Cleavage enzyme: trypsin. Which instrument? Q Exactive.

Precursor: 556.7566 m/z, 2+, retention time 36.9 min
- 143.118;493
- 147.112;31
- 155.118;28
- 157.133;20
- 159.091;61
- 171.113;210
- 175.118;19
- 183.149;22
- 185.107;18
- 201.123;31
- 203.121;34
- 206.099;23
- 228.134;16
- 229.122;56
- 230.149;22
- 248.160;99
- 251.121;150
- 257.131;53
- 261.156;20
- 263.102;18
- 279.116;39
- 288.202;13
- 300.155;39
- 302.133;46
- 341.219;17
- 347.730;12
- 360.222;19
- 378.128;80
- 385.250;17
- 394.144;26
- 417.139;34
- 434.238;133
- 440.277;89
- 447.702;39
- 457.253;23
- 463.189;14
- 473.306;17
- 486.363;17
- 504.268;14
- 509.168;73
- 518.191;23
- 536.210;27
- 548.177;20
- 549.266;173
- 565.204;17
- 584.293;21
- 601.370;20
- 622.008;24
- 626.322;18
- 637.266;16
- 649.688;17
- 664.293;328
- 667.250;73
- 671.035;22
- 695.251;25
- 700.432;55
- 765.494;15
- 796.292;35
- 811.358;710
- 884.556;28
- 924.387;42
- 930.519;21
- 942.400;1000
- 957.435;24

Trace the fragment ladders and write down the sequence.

Precursor neutral mass is 1111.499 Da (m/z 556.7566, charge state 2+).

For the y series, read from the C-terminus and start from water plus a proton (19.018):
y1 147.112: +128.094 = K
y2 248.160: +101.048 = T
y3 434.238: +186.078 = W
y4 549.266: +115.028 = D
y5 664.293: +115.027 = D
y6 811.358: +147.065 = F
y7 942.400: +131.042 = M
Difference between MH+ and the last y ion: 170.11 = possibly A + V, or G + L/I

Together the steps give [170.11 Da]MFDDWTK, with each open stretch written as its mass.

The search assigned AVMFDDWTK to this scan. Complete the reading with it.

170.11 = AV (calculated 170.106)
Calculated mass 1111.501 Da; observed 1111.499 Da.

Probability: 0.99
Annotation:
  942.400 y(7)
  811.358 y(6)
  143.118 a(2)
  664.293 y(5)
  171.113 b(2)
  549.266 y(4)
  251.121 MF-CO internal
  434.238 y(3)
  248.160 y(2)
  378.128 FDD internal
  509.168 MFDD internal
  159.091 Imm-W
  924.387 y(7)-H2O
  279.116 MF internal
  417.139 DDW internal
  147.112 y(1)
  394.144 MFD internal
  518.191 DDWT internal
  230.149 y(2)-H2O
  263.102 FD internal
  463.189 y(7)-NH3 2+